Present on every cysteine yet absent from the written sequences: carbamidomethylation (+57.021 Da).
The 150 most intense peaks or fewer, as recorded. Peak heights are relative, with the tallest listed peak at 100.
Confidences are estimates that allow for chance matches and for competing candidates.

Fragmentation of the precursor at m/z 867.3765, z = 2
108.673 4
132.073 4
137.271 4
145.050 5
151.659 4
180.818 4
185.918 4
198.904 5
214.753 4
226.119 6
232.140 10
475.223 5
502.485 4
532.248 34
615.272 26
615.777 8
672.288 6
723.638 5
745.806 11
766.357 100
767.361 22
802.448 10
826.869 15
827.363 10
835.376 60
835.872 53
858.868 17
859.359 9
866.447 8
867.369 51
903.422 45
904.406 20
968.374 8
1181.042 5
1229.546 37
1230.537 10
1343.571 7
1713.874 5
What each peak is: 232.140 y2, 475.223 y5, 532.248 y6, 766.357 y8, 903.422 y9, 1229.546 y12, 615.272 y12^2+, 1343.571 y13, 672.288 y13^2+, 745.806 y14^2+, 968.374 b9, 226.119 b3-H2O, 835.376 p-CH4SO^2+, 858.868 p-NH3^2+, 867.369 p^2+, 615.777 y12^2+ isotope, 767.361 y8 isotope, 835.872 p-CH4SO^2+ isotope
Interpretation: GSVM[Oxidation]NPNDHPHGGGEGR [confident]
Mods: oxidation on M4
Formula: C68H104N26O26S
Calculated monoisotopic mass: 1732.7336 Da
Error: +2.8 ppm
Share of listed intensity explained: 78%
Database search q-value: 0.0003
Source protein: Large ribosomal subunit protein uL2 (rplB, A0A0D7XL83)
Taxon: Bacillus amyloliquefaciens

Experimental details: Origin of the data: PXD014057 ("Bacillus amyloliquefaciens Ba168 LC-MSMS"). The sample was taken from Bacillus amyloliquefaciens. Experimental condition: strain: Ba168 (CGMCC 6462); material: culture supernatant proteins; medium: inorganic nitrogen medium (glucose, ammonium sulfate); time: 72 h; extract: ammonium sulfate precipitate, tryptic digest. Cleaved with trypsin. The instrument used was Q Exactive.